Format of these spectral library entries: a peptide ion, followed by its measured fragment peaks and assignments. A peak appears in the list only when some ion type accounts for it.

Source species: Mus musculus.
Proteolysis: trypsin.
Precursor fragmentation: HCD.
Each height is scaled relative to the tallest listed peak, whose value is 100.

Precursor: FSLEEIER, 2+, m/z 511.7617
120.0811;99 immonium F,
546.2879;41 y4,
657.3181;27 y5-H2O,
675.3323;86 y5,
788.4135;100 y6,
875.4487;87 y7
ID confidence: 0.99

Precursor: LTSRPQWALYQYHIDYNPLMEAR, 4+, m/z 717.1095
136.0759;39 immonium Y,
159.0916;17 immonium W,
175.1190;17 y1,
187.1430;10 a2,
246.1555;35 y2,
358.6918;17 y6++,
375.1995;13 y3,
470.7544;21 b8++,
506.2409;100 y4,
619.3278;29 y5,
683.3887;16 b6,
822.9182;23 b13++,
830.4101;16 y7,
879.4454;11 b14++,
884.4393;16 y21+++,
918.1281;14 y22+++,
936.9783;29 b15++,
937.4752;56 b15++ isotope,
940.5005;29 b8,
993.4875;14 y8,
1053.5668;19 b9,
1075.5157;38 b17++,
1108.5221;39 y9,
1221.5895;35 y10,
1507.7595;14 b12
ID confidence: 0.99

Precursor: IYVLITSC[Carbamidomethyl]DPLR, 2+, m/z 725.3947
136.0757;22 immonium Y,
175.1179;14 y1,
249.1594;51 a2,
277.1542;69 b2,
376.2211;31 b3,
385.2555;65 y3,
660.3194;21 y5,
747.3447;41 y6,
848.3972;100 y7,
961.4841;87 y8,
1074.5594;61 y9,
1173.6160;42 y10
ID confidence: 0.99

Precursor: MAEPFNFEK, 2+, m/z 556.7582
120.0804;33 immonium F,
129.1017;10 y1-H2O,
147.1125;9 y1,
175.0902;79 a2,
203.0852;60 b2,
332.1272;14 b3,
359.1713;20 int(PFN),
391.2021;14 y6++,
423.2278;21 y3,
506.2418;10 int(PFNF),
520.2423;16 y4-NH3,
537.2673;32 y4,
635.2839;16 int(PFNFE),
684.3361;21 y5,
763.3903;11 y6-H2O,
781.3901;100 y6,
892.4198;22 y7-H2O,
910.4297;13 y7,
981.4750;18 y8
ID confidence: 0.99

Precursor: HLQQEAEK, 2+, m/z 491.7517
129.1023;66 y1-H2O,
130.0859;41 y1-NH3,
147.1129;58 y1,
201.0881;17 int(EA),
223.1554;100 a2,
251.1504;99 b2,
258.1450;43 y2-H2O,
276.1571;29 y2,
318.6564;12 b5++,
347.1917;31 y3,
361.1992;44 b3-H2O,
379.2094;26 b3,
386.1666;16 int(QQE),
476.2356;24 y4,
507.2688;28 b4,
587.2692;14 y5-NH3,
604.2954;18 y5,
636.3111;76 b5,
707.3491;40 b6,
714.3421;40 y6-H2O,
715.3275;50 y6-NH3,
732.3511;58 y6,
836.3894;17 b7,
845.4344;91 y7
ID confidence: 0.99